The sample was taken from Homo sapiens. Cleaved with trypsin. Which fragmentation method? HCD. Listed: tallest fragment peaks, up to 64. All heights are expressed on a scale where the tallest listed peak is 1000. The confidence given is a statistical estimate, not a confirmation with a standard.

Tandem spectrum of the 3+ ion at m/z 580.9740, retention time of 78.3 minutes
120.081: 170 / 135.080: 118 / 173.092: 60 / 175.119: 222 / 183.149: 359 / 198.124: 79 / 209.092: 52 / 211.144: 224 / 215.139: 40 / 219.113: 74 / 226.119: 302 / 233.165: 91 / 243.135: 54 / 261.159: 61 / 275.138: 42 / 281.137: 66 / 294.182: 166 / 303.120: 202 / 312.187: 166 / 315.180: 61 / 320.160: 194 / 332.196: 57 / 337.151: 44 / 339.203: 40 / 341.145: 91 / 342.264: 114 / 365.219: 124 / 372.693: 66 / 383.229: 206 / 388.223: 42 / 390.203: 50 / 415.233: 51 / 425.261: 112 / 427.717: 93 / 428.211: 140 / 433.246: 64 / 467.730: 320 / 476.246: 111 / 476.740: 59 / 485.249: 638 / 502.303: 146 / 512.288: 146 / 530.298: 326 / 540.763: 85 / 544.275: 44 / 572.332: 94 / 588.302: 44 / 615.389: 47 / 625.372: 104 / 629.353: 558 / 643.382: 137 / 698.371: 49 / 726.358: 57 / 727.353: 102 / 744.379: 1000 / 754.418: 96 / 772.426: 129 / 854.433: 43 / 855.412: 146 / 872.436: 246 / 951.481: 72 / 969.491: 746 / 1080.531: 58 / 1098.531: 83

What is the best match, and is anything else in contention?
PLTAFLEPQN(+0.98)GFLHR (almost certain, 99%)

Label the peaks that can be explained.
{"744.379": "y6", "969.491": "y8", "485.249": "y8++", "629.353": "y5", "183.149": "a2", "530.298": "b5", "226.119": "internal-PQ", "872.436": "y7", "211.144": "b2", "175.119": "y1", "383.229": "b4", "320.160": "internal-TAF", "120.081": "imm(F)", "294.182": "b3-H2O", "855.412": "y7-NH3", "512.288": "b5-H2O", "502.303": "a5", "428.211": "y7-NH3++", "643.382": "b6", "772.426": "b7", "365.219": "b4-H2O", "425.261": "y3", "625.372": "b6-H2O", "727.353": "y6-NH3", "754.418": "b7-H2O", "572.332": "y4", "233.165": "internal-FL-CO", "341.145": "internal-PQN(+0.98)", "540.763": "y9-H2O++", "1098.531": "y9", "198.124": "internal-PQ-CO", "219.113": "internal-AF", "372.693": "y6++", "433.246": "internal-LTAF", "261.159": "internal-FL", "315.180": "y5++", "173.092": "internal-TA", "476.740": "y8-NH3++", "1080.531": "y9-H2O", "332.196": "internal-AFL", "243.135": "internal-LE", "390.203": "internal-FLE", "615.389": "a6", "215.139": "internal-LT"}

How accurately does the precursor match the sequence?
Taking 580.9738 as the calculated m/z, the error equals +0.4 ppm.

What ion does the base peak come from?
Peak m/z 744.379 -> y6: the last 6 residues (NGFLHR), charge 1+.

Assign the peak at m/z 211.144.
The signal at m/z 211.144 corresponds to b2, namely the first 2 residues (PL), charge 1+.

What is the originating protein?
Ras-responsive element-binding protein 1 (RREB1, Q92766), residues 858 to 872.